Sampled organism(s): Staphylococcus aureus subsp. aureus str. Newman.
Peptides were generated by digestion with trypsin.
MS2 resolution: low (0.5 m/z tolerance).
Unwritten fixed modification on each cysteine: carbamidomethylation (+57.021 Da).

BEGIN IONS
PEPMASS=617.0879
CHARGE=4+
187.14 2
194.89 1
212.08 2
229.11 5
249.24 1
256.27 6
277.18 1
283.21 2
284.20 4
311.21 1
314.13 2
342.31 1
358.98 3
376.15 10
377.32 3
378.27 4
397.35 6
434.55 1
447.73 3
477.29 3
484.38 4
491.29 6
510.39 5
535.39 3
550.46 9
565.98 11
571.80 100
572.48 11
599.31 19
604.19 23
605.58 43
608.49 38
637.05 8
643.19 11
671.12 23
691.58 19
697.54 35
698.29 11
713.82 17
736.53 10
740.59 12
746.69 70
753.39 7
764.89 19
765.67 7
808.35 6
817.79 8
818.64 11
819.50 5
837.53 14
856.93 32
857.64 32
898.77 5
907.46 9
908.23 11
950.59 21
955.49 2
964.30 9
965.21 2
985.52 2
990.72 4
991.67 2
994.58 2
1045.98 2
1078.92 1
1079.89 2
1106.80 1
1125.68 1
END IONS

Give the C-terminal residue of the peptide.
Lysine (K)

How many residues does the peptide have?
Length: 21 residues.

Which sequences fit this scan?
NNFYITPSGMLTK[Label:13C(6)15N(2)]PQFDLVK[Label:13C(6)15N(2)]K[Label:13C(6)15N(2)] [secure]

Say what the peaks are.
* 571.80 = y15³⁺
* 746.69 = y19³⁺
* 605.58 = y16³⁺ or y10-H2O²⁺
* 697.54 = y18³⁺
* 856.93 = y15²⁺
* 671.12 = y11²⁺
* 764.89 = y13²⁺
* 643.19 = y17³⁺
* 736.53 = y12²⁺
* 376.15 = b3
* 907.46 = y16²⁺
* 964.30 = y17²⁺
* 753.39 = b6
* 808.35 = y14²⁺
* 229.11 = b2
* 990.72 = y8
* 377.32 = b3 iso1
* 212.08 = b2-NH3
* 994.58 = b9
* 991.67 = y8 iso1

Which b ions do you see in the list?
b2, b3, b6 and b9.

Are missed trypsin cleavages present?
No.